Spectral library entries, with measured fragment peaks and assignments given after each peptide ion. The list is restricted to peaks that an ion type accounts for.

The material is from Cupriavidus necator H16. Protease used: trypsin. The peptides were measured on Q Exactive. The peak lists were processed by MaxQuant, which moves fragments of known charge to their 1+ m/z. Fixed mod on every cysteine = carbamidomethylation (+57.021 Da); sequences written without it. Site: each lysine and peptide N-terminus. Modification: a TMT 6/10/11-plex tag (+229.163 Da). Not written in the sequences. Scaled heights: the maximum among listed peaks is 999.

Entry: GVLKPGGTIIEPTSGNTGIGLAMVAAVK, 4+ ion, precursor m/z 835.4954
102.056 Th, 52 <immonium E>
104.054 Th, 56 <immonium M>
143.082 Th, 41 <internal AA>
143.119 Th, 375 <internal GI-CO>
155.083 Th, 37 <internal PG>
171.114 Th, 65 <internal GI>
198.088 Th, 29 <internal NT-H2O>
216.099 Th, 48 <internal NT>
227.104 Th, 27 <internal EP>
230.172 Th, 269 <whole tag>
242.151 Th, 67 <internal GLA>
302.153 Th, 39 <internal AMV>
376.277 Th, 482 <y1>
475.346 Th, 265 <y2>
546.384 Th, 280 <y3>
617.420 Th, 322 <y4>
716.488 Th, 132 <y5>
847.530 Th, 133 <y6>
856.606 Th, 113 <b4>
918.566 Th, 77 <y7>
1088.669 Th, 46 <y9>
1168.750 Th, 75 <b8>
1253.836 Th, 46 <a9>
1281.835 Th, 203 <b9>
1394.920 Th, 270 <b10>
1495.962 Th, 33 <a11>
1523.961 Th, 999 <b11>
1722.063 Th, 164 <b13>
1791.082 Th, 47 <b14-H2O>
1809.094 Th, 43 <b14>
1866.113 Th, 76 <b15>
1980.154 Th, 146 <b16>
2063.192 Th, 159 <b17-H2O>
2081.209 Th, 154 <b17>
2138.229 Th, 189 <b18>
2290.311 Th, 120 <b20-H2O>
2308.325 Th, 125 <b20>
Confidence: 99%